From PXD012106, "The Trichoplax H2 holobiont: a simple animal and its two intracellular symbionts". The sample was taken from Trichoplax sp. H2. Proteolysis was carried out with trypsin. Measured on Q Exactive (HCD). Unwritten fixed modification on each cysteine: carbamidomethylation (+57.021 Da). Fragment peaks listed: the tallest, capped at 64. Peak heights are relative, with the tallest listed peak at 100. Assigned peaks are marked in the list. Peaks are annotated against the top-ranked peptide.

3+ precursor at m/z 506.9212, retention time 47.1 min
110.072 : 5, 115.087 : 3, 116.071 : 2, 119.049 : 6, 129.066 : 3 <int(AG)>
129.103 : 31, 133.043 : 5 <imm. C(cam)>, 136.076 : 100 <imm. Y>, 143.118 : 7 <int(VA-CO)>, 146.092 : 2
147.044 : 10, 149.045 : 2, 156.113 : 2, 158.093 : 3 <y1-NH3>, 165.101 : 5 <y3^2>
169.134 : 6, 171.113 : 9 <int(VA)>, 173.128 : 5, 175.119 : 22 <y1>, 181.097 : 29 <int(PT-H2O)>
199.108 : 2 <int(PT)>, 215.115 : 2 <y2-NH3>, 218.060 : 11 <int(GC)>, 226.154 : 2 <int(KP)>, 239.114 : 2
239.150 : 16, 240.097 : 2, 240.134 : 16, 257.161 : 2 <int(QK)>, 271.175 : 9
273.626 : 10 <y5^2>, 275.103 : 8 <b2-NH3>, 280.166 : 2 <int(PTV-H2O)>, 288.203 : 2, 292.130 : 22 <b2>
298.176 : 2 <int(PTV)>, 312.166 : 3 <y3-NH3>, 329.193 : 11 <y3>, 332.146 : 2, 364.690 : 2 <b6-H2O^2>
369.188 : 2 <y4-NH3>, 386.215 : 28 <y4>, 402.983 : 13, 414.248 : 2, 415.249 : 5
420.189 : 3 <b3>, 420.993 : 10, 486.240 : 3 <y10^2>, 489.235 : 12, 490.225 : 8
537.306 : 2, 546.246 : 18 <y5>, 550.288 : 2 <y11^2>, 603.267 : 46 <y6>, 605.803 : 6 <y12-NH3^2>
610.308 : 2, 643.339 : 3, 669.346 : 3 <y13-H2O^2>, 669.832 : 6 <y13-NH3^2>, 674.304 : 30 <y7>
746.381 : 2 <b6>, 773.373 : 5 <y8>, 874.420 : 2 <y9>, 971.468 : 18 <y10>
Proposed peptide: YQQKPTVAGCGPGR - 0.99
Formula: C64H103N21O20S; Monoisotopic mass: 1517.7409 Da; Share of listed intensity explained: 71%; Source protein: Galactokinase (TRIADDRAFT_53667, B3RPU6); Residues: 18-31; Precursor neutral mass: 1517.742 Da; Residues the ladder does not order: Y1-Q2, P12-G13